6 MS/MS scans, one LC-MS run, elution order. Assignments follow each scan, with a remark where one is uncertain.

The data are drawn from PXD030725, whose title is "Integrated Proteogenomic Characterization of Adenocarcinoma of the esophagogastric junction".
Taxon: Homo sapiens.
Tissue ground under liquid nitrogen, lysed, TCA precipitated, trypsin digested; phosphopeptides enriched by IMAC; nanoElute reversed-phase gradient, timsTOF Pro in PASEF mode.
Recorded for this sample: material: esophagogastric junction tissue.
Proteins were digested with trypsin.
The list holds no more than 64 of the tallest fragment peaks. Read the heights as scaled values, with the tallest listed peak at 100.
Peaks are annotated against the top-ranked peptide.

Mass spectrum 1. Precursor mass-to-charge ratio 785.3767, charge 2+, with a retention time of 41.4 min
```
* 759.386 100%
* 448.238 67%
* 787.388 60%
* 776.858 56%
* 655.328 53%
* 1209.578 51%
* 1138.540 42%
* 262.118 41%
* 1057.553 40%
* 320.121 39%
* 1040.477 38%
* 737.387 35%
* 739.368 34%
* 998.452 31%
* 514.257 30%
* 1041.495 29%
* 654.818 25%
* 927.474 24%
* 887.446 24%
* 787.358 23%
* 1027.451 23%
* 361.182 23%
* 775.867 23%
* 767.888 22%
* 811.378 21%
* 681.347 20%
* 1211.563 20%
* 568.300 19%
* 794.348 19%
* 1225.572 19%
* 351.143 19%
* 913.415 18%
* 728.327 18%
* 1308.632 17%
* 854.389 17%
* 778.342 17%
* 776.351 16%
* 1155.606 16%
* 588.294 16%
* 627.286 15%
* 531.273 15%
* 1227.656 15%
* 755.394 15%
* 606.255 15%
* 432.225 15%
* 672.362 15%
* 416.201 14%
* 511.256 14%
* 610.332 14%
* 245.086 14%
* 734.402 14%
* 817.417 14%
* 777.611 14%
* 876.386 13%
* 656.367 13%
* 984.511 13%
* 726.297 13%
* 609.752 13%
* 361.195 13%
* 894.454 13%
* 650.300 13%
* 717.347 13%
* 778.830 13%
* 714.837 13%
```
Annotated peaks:
448.238 → y4
759.386 → y7
927.474 → y9
984.511 → y10
1138.540 → y12
1209.578 → y13
654.818 → y14^2
262.118 → b2
361.182 → b3
432.225 → b4
811.378 → b9
1308.632 → b14
794.348 → b9-NH3
776.858 → p-NH3^2
Proposed peptides:
- FNVAN[Ammonia-loss]GGPAPDVVSDK (75%)
Precursor neutral mass: 1568.739 Da

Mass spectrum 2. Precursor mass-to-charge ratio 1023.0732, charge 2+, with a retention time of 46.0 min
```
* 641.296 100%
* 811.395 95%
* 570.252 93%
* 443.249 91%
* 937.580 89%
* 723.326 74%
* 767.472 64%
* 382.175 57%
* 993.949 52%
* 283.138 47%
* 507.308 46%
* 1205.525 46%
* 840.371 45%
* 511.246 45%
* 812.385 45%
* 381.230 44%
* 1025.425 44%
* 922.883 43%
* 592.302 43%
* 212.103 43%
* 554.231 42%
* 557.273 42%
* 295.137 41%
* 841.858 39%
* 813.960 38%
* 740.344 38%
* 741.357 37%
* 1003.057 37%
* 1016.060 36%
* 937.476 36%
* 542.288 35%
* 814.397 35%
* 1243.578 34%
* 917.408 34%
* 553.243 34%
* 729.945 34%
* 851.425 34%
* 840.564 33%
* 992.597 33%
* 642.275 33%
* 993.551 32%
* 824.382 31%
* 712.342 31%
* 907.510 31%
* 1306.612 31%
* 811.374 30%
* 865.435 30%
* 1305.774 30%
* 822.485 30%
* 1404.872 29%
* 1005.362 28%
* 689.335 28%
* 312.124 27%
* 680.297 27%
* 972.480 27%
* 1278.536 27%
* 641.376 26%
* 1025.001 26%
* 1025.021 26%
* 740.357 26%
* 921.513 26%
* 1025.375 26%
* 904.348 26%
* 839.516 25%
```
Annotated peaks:
767.472 → y7
937.580 → y9
1305.774 → y13
1404.872 → y14
212.103 → b2
570.252 → b5
641.296 → b6
740.357 → b7
811.395 → b8
729.945 → y15-NH3^2
723.326 → b7-NH3
Proposed peptides:
- [Delta:H(2)C(2)]-QGQETAVAPSLVAPALNKPK (40%)
Precursor neutral mass: 2044.132 Da

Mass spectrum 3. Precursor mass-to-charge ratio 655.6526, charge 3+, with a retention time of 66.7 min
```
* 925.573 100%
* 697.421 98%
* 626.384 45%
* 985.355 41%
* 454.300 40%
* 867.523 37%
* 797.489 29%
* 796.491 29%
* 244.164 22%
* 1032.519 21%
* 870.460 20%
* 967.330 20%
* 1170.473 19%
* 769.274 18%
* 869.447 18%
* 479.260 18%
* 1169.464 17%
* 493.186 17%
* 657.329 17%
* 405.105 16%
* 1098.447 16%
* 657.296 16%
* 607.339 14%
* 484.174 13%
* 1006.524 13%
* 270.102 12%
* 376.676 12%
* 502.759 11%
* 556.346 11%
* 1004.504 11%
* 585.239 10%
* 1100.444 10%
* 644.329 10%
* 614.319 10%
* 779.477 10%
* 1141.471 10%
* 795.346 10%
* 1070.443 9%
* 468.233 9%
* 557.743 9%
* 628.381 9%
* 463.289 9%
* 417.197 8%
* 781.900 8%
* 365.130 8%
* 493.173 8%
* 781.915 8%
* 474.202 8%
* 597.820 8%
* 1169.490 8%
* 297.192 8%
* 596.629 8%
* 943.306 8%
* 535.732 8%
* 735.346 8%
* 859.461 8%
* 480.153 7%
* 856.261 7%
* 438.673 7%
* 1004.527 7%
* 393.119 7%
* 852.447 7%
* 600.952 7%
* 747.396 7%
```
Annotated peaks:
244.164 → y2
454.300 → y4
626.384 → y6
697.421 → y7
796.491 → y8
867.523 → y9
781.915 → y15^2
985.355 → b9
1098.447 → b10
1169.464 → b11
779.477 → y8-NH3
967.330 → b9-H2O
1070.443 → a10
1141.471 → a11
405.105 → int. DEC[Carbamidomethyl]
474.202 → int. EC[Carbamidomethyl]AI
797.489 → y8 13C
1170.473 → b11 13C
Proposed peptides:
- GTDEC[Carbamidomethyl]AIESIAVAATPIPK with a sodium ion in place of a proton (+21.982 Da) (unlocalised) (40%)
Precursor neutral mass: 1963.936 Da

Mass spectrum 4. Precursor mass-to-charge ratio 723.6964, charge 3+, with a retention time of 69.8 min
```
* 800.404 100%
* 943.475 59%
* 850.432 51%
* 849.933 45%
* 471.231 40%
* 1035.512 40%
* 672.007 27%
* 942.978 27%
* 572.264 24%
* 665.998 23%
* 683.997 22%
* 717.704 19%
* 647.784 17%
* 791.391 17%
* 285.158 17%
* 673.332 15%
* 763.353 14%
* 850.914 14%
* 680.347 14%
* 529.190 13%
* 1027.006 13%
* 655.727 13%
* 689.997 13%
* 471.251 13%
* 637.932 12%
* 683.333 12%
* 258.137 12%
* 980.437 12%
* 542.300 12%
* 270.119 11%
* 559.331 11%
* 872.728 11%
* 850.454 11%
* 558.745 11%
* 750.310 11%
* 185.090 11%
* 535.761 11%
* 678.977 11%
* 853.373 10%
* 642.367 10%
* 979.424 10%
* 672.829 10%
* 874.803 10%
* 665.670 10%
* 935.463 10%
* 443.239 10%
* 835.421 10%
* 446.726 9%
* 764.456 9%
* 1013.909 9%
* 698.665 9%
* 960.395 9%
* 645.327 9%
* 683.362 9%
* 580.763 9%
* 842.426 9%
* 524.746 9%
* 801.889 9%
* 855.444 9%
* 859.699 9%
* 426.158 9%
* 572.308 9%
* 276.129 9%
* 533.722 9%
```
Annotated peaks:
979.424 → y7
558.745 → y8^2
800.404 → y13^2
849.933 → y14^2
942.978 → y15^2
1035.512 → y17^2
285.158 → b3
471.231 → b4
791.391 → y13-H2O^2
1027.006 → y17-NH3^2
443.239 → a4
717.704 → p-H2O^3
850.432 → y14^2 13C
943.475 → y15^2 13C
Proposed peptides:
- VGQWVGTVLLHC[Carbamidomethyl]C[Carbamidomethyl]ELIER (70%)
Precursor neutral mass: 2168.067 Da

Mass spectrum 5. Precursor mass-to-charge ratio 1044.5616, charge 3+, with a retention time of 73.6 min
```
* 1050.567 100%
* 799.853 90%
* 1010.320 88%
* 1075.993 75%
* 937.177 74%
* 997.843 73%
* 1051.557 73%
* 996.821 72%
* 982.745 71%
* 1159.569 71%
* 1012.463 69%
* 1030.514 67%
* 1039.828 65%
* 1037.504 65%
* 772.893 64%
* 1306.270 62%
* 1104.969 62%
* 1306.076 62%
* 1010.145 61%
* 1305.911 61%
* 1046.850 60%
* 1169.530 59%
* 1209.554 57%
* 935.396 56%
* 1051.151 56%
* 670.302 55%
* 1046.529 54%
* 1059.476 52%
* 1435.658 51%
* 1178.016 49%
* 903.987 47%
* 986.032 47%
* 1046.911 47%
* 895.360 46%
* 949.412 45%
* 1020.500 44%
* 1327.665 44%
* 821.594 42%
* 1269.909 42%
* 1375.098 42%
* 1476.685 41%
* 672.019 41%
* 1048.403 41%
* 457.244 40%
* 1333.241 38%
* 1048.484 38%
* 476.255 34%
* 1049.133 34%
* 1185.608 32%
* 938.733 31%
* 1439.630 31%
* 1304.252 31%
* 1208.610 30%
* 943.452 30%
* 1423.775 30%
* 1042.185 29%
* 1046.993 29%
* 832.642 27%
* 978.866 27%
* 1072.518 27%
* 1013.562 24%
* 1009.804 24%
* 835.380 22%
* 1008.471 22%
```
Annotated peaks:
1159.569 → y11
1185.608 → b10
772.893 → b13^2
986.032 → b17^2
Proposed peptides:
- ELLDLQKDMVVM[Oxidation]LLSLLEGNVVNGMIAR isolated at M+2 (40%)
- ELLDLQKDM[Oxidation]VVMLLSLLEGNVVNGMIAR isolated at M+2 (10%)
Too few site-determining ions to place the modification firmly.
Precursor neutral mass: 3130.663 Da (M+2 peak)

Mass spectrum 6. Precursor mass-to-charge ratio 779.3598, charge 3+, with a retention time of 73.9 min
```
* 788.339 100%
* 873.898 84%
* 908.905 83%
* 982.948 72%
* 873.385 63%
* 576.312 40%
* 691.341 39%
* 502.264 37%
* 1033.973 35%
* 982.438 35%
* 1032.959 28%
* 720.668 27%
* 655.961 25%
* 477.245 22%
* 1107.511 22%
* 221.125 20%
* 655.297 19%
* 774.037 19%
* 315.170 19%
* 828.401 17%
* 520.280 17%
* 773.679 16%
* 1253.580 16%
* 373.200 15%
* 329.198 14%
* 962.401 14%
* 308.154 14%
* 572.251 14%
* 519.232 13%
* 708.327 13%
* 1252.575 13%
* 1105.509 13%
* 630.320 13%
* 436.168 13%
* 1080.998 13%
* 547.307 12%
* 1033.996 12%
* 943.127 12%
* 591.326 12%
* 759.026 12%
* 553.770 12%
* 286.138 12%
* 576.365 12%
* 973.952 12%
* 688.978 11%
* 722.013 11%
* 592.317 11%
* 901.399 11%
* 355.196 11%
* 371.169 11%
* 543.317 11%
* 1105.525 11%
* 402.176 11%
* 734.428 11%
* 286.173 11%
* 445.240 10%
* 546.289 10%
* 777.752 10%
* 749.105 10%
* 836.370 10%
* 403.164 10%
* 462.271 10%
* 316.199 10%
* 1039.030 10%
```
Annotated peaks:
477.245 → y4
576.312 → y5
691.341 → y6
828.401 → y7
1105.509 → y9
1252.575 → y10
708.327 → y11^2
788.339 → y12^2
873.385 → y14^2
908.905 → y15^2
982.438 → y16^2
1032.959 → y17^2
688.978 → y17^3
373.200 → b4
520.280 → b5
836.370 → y13-NH3^2
1080.998 → y18-NH3^2
355.196 → b4-H2O
502.264 → b5-H2O
630.320 → b7-H2O
773.679 → p-NH3^3
286.173 → int. ALT
402.176 → int. AGLC[Carbamidomethyl]
982.948 → y16^2 13C
1253.580 → y10 13C
Proposed peptides:
- SALTFAGLC[Carbamidomethyl]YFNYHDVGIC[Carbamidomethyl]K (99%)
Elemental formula: C106H154N26O30S2 | Monoisotopic mass: 2335.0766 Da | Mass error: -8.1 ppm | Explained intensity: 54% | Precursor neutral mass: 2335.058 Da